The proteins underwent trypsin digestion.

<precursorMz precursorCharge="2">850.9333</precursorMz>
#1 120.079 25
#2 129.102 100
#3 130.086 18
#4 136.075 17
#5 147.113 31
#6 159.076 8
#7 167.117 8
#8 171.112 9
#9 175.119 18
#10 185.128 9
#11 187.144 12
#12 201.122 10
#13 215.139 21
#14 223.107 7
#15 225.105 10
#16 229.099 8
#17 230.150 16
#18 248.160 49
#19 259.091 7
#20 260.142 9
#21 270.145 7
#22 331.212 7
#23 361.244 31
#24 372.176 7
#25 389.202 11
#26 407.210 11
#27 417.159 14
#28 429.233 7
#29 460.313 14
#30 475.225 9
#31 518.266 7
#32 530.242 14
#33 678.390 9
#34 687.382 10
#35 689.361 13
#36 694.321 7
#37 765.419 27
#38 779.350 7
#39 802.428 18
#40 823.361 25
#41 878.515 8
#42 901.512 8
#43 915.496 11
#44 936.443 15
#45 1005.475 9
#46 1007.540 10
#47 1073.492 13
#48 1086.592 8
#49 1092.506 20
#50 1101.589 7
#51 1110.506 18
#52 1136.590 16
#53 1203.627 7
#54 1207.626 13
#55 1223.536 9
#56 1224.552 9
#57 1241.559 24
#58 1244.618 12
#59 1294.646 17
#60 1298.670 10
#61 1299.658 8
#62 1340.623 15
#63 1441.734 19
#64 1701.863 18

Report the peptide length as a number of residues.
Residue count: 15.

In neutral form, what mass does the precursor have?
Subtract 1.00728 from the m/z and multiply the result by 2: 1699.852 Da.

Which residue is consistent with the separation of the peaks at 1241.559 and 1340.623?
The match is valine (V): gap 99.064, residue mass 99.068.

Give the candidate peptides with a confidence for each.
1. KMFSAEEISSMVLTK (0.99)

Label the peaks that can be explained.
y1 = 147.113, y2 = 248.160, y3 = 361.244, y4 = 460.313, y6 = 678.390, y7 = 765.419, y8 = 878.515, y9 = 1007.540, y10 = 1136.590, y11 = 1207.626, y12 = 1294.646, y13 = 1441.734, b2 = 260.142, b3 = 407.210, b6 = 694.321, b7 = 823.361, b8 = 936.443, b10 = 1110.506, b11 = 1241.559, b12 = 1340.623, y1-H2O = 129.102, y1-NH3 = 130.086, y2-H2O = 230.150, b3-H2O = 389.202, b9-H2O = 1005.475, b10-H2O = 1092.506, b11-H2O = 1223.536, SA internal = 159.076, LT-CO internal = 187.144, IS internal = 201.122, LT internal = 215.139, EE internal = 259.091, EEI internal = 372.176, SAEE internal = 417.159, imm(F) = 120.079

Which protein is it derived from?
Heat shock 70 kDa protein homolog (P08418), residues 110 to 124 (other genes whose proteins hold it: 3).